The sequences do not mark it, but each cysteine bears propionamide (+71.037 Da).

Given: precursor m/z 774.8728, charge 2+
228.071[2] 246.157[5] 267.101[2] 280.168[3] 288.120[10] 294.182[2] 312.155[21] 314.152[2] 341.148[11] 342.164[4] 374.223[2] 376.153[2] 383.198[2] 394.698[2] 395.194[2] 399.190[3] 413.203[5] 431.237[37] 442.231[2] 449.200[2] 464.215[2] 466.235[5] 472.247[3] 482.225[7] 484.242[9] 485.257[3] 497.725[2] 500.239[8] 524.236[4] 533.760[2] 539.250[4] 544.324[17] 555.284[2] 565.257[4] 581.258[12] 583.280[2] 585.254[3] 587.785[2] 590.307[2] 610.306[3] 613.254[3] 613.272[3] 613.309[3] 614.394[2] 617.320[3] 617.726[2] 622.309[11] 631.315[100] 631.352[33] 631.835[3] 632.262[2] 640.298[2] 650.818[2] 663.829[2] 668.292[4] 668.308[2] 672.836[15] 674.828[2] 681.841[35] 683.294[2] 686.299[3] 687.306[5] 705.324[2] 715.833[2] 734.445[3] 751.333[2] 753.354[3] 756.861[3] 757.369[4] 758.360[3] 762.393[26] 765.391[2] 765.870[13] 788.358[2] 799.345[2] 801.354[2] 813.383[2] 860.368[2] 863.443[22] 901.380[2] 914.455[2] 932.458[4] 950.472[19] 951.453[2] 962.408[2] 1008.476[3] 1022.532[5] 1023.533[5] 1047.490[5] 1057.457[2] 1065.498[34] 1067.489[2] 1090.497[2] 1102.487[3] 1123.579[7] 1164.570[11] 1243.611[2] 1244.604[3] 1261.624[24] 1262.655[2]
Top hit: GETPVN(deam)STMSIGQAR
Certainty: secure, 99%
Lower-ranked matches: -
Formula: C62H105N19O25S
Calculated monoisotopic mass: 1547.7250 Da
Taxon: Homo sapiens
Neutral mass: 1547.731 Da
Order not shown by the fragments: G1-E2, G12-Q13, A14-R15
Fragment ions:
m/z 246.157: y2
m/z 431.237: y4
m/z 544.324: y5
m/z 631.352: y6
m/z 762.393: y7
m/z 863.443: y8
m/z 950.472: y9
m/z 1065.498: y10
m/z 1164.570: y11
m/z 1261.624: y12
m/z 631.315: y12^2
m/z 681.841: y13^2
m/z 288.120: b3
m/z 484.242: b5
m/z 686.299: b7
m/z 932.458: y9-H2O
m/z 1047.490: y10-H2O
m/z 1243.611: y12-H2O
m/z 1244.604: y12-NH3
m/z 622.309: y12-H2O^2
m/z 672.836: y13-H2O^2
m/z 466.235: b5-H2O
m/z 581.258: b6-H2O
m/z 668.292: b7-H2O
m/z 765.870: prec-H2O^2
m/z 312.155: internal PVN(deam)
m/z 399.190: internal PVN(deam)S
m/z 413.203: internal TPVN(deam)
m/z 500.239: internal PVN(deam)ST

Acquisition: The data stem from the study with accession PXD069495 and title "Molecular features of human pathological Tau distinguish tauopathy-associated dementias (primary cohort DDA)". The sample material stems from Homo sapiens. Recorded for this sample: material: cerebral cortex; clinical group: Alzheimer disease; extract: sarkosyl-insoluble fraction. Proteolysis: trypsin. The instrument was timsTOF Pro.